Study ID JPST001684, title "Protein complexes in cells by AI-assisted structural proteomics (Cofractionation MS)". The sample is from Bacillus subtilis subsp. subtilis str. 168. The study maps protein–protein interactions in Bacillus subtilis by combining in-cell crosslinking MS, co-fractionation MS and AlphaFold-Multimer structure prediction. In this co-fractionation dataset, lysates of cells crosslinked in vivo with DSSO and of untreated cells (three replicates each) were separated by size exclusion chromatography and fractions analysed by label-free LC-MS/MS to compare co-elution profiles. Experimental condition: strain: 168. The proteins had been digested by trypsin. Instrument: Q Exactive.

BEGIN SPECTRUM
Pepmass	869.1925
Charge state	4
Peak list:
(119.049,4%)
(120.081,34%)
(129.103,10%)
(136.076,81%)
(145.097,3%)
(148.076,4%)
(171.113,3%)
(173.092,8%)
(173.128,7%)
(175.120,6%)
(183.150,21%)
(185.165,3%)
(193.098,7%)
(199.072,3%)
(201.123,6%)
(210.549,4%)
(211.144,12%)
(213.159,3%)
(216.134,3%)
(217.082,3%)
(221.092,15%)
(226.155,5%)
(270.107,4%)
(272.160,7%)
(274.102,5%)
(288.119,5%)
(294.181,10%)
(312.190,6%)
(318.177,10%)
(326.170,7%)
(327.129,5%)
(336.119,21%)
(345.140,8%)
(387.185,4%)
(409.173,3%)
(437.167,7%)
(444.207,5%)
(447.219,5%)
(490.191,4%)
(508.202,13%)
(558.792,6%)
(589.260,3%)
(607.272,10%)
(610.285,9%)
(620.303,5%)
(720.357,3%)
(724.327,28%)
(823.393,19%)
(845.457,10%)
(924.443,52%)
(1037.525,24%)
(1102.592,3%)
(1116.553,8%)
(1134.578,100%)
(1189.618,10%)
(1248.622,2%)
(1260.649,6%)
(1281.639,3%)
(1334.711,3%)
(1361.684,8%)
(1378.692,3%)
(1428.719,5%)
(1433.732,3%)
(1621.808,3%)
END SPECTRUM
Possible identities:
  YGDTAVLSTATASKEPKPLDFFPLTVNYEE(me)R (confidence 0.80)
  YGDTAVLSTATASKEPKPLDFFPLTVNYE(me)ER (confidence 0.05)
Taxon: Bacillus subtilis
Ions assigned for the leading candidate: 120.081 imm(F), 136.076 imm(Y), 145.097 internal-TA-CO, 171.113 internal-AV, 173.092 internal-TA, 173.128 internal-LS-CO, 175.120 y1, 183.150 internal-PL-CO, 185.165 internal-VL-CO, 193.098 a2, 199.072 internal-DT-H2O, 201.123 internal-LS, 211.144 internal-PL, 213.159 internal-VL, 216.134 internal-SK, 217.082 internal-DT, 221.092 b2, 226.155 internal-PK, 270.107 internal-DTA-H2O, 272.160 internal-TAV, 274.102 internal-GDT, 288.119 internal-DTA, 294.181 internal-PLT-H2O, 312.190 internal-PLT, 318.177 y2, 326.170 internal-PLD, 336.119 b3, 345.140 internal-GDTA, 387.185 internal-DTAV, 409.173 a4, 437.167 b4, 447.219 y3, 490.191 b5-H2O, 508.202 b5, 558.792 y9-H2O^2, 589.260 b6-H2O, 607.272 b6, 610.285 y4, 620.303 internal-PLDFF, 720.357 b7, 724.327 y5, 823.393 y6, 924.443 y7, 1037.525 y8, 1134.578 y9, 1281.639 y10, 1428.719 y11